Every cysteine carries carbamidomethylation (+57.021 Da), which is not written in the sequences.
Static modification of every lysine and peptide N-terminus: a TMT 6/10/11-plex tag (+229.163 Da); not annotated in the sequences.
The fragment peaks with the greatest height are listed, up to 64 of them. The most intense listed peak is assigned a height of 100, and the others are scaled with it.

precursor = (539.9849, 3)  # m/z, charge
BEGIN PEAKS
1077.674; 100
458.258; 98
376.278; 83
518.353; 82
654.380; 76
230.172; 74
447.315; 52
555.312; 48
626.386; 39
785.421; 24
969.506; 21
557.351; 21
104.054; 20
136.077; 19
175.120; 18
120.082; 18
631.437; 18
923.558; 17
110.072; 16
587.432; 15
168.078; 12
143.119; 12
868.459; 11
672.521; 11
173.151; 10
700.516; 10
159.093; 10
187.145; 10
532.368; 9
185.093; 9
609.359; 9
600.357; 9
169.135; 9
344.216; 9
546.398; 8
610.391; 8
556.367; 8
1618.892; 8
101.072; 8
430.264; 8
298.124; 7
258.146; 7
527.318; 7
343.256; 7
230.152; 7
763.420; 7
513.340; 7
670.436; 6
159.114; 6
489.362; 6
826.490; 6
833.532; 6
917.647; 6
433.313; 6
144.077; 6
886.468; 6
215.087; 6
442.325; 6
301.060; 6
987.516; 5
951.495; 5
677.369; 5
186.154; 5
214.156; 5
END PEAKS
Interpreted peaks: y1 at 376.28, y2 at 447.32, y3 at 518.35, y4 at 631.44, y6 at 833.53, b1 at 344.22, b2 at 458.26, b3 at 555.31, b4 at 654.38, b5 at 785.42, b6 at 886.47, b7 at 987.52, b6-18 at 868.46, b7-18 at 969.51, a2 at 430.26, a3 at 527.32, a4 at 626.39, immonium M at 104.05, intact tag at 230.17
Match: NNPVMTTIAAK
ID confidence: firm, 99%
Modified residues: only the fixed ones | Molecular formula: C65[13C]8H126N16[15N]2O20S | Calculated monoisotopic mass: 1616.9326 Da | Intensity explained: 58% | Bond coverage: 10 of 10 | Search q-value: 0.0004 | Protein match: C-type cytochrome (H16_A3451, Q0K652) | Position in protein: 192-202 | Order not shown by the fragments: none

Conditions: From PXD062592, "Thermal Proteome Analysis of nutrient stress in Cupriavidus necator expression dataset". This one is from Cupriavidus necator H16. The sample: strain: H16; material: cells. The protease used was trypsin. Instrument: Q Exactive. Note that fragments of known charge are reported as if singly charged.